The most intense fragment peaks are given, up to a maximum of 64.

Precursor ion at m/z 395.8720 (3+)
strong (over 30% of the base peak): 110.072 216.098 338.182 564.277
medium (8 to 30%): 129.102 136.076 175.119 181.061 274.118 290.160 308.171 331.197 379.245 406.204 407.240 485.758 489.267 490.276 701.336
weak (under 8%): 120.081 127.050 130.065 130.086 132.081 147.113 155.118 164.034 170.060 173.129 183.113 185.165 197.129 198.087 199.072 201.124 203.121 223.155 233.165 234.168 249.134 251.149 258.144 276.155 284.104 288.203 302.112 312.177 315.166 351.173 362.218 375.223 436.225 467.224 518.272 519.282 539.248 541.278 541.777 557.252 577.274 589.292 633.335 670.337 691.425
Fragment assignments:
| m/z | ion |
|---|---|
| 175.12 | y1 +R |
| 338.18 | y2 +Y |
| 467.22 | y3 +E |
| 564.28 | y4 +P |
| 701.34 | y5 +H |
| 351.17 | y5++ |
| 436.23 | y7++ +GL |
| 485.76 | y8++ +V |
| 216.10 | b2 +SQ |
| 315.17 | b3 +V |
| 541.28 | y9-NH3++ |
| 198.09 | b2-H2O |
| 199.07 | b2-NH3 |
| 223.16 | internal LH-CO |
| 251.15 | internal LH |
| 308.17 | internal GLH |
| 407.24 | internal VGLH |
| 110.07 | imm(H) |
| 136.08 | imm(Y) |
ID: SQVGLHPEYR - 99%
Formula: C52H80N16O16
Share of listed intensity explained: 56%
Source protein: Exostosin-2 (EXT2, Q93063)
Position in protein: 257-266
Protein's organism: Homo sapiens
Observed mass: 1184.594 Da
Order taken from the database: S1-Q2, G4-L5

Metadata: Taxon: Homo sapiens. Frag. method: HCD.